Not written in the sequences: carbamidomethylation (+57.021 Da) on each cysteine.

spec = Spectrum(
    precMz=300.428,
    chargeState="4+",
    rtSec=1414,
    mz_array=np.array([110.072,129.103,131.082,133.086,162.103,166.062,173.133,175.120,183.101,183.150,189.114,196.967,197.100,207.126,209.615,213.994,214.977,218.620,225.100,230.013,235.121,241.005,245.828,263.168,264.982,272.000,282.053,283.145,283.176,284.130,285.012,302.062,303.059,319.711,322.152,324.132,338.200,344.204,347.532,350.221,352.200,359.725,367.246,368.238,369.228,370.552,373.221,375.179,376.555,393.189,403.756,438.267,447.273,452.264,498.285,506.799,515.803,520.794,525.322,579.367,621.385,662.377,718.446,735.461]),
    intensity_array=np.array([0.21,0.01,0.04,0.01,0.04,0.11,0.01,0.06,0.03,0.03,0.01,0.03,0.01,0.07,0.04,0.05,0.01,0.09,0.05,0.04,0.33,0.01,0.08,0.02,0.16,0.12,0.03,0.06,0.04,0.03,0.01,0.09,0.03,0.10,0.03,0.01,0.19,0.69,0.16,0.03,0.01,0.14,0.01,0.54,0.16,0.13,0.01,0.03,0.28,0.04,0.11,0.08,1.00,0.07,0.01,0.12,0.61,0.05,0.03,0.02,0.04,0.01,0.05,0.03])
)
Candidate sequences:
1) APHSAPLRPPR (high)
Formula: C53H87N19O13; Backbone bonds with an ion: 9 of 10; Protein: Putative uncharacterized protein C19orf73 (C19orf73, Q9NVV2); Species: Homo sapiens; Observed mass: 1197.683 Da; Order not shown by the fragments: none
Fragment matches: 175.12 = y1, 369.23 = y3, 263.17 = y4²⁺, 319.71 = y5²⁺, 735.46 = y6, 368.24 = y6²⁺, 245.83 = y6³⁺, 403.76 = y7²⁺, 447.27 = y8²⁺, 515.80 = y9²⁺, 344.20 = y9³⁺, 376.56 = y10³⁺, 393.19 = b4, 197.10 = b4²⁺, 352.20 = y3-NH3, 621.39 = y5-NH3, 718.45 = y6-NH3, 359.73 = y6-NH3²⁺, 438.27 = y8-H2O²⁺, 506.80 = y9-H2O²⁺, 375.18 = b4-H2O, 207.13 = internal PH-CO, 225.10 = internal HS, 235.12 = internal PH, 322.15 = internal PHS, 367.25 = internal PLR, 110.07 = imm H

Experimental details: This sample is of Homo sapiens origin. Proteins were cut into peptides with trypsin. Ions fragmented via HCD.